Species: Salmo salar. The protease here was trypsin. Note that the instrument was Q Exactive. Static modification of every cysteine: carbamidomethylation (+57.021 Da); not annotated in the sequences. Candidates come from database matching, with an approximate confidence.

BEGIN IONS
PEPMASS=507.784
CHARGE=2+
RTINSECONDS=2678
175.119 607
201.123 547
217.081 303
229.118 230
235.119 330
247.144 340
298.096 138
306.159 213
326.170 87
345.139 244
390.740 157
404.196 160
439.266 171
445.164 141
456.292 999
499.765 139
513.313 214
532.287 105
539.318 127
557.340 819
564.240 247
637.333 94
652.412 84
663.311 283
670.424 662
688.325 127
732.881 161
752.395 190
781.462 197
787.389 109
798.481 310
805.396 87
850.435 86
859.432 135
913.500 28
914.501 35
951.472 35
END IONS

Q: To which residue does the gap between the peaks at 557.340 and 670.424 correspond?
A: Between the peaks lies a gap of 113.084, matching leucine or isoleucine (L/I), for which the residue mass is 113.084.

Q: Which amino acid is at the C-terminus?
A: R = arginine.

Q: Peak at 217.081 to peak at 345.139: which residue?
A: The interval measures 128.058 and matches glutamine (Q), residue mass 128.059.

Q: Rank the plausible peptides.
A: TDQLTPAIR, probability 0.99

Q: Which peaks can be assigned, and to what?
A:
y1: 175.12
b2: 217.08
b3: 345.14
y7-H2O 2+: 390.74
y4-NH3: 439.27
y4: 456.29
y5: 557.34
y6-H2O: 652.41
y6: 670.42
y7-NH3: 781.46
y7: 798.48
y8: 913.50